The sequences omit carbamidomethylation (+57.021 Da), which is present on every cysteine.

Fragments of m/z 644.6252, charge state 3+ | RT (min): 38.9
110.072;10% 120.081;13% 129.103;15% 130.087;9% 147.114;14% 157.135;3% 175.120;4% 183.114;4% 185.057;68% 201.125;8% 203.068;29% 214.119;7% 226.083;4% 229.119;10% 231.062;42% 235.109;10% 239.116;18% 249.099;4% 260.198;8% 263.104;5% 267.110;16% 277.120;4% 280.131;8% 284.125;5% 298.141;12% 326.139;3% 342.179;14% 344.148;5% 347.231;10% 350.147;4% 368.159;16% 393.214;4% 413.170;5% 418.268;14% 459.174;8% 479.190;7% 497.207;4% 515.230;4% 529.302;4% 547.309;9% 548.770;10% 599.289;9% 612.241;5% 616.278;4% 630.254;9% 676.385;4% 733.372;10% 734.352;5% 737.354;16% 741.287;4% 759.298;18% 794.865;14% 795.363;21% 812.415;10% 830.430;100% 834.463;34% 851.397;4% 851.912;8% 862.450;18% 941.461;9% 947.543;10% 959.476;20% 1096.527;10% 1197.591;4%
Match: DDLDFETHEPGEEASLK
Confidence in the match: 0.99
PTMs: none; Molecular formula: C82H122N20O34; Monoisotopic mass: 1930.8432 Da; Precursor mass error: +5.4 ppm
Peak identities:
- 147.114: y1
- 260.198: y2
- 347.231: y3
- 418.268: y4
- 547.309: y5
- 733.372: y7
- 830.430: y8
- 959.476: y9
- 1096.527: y10
- 548.770: y10(2+)
- 1197.591: y11
- 599.289: y11(2+)
- 737.354: y13(2+)
- 794.865: y14(2+)
- 851.397: y15(2+)
- 231.062: b2
- 344.148: b3
- 459.174: b4
- 129.103: y1-H2O
- 130.087: y1-NH3
- 201.125: y4-NH3(2+)
- 529.302: y5-H2O
- 812.415: y8-H2O
- 941.461: y9-H2O
- 326.139: b3-H2O
- 203.068: a2
- 229.119: internal-DL
- 235.109: internal-DF-CO
- 239.116: internal-TH
- 249.099: internal-HE-H2O
- 263.104: internal-DF
- 267.110: internal-HE
- 277.120: internal-FE
- 284.125: internal-EPG
- 350.147: internal-ETH-H2O
- 368.159: internal-ETH
- 413.170: internal-EPGE
- 515.230: internal-FETH
- 110.072: immonium H
- 120.081: immonium F
- 795.363: y14(2+) iso1

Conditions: The biological material was derived from Homo sapiens. Fragmented using HCD.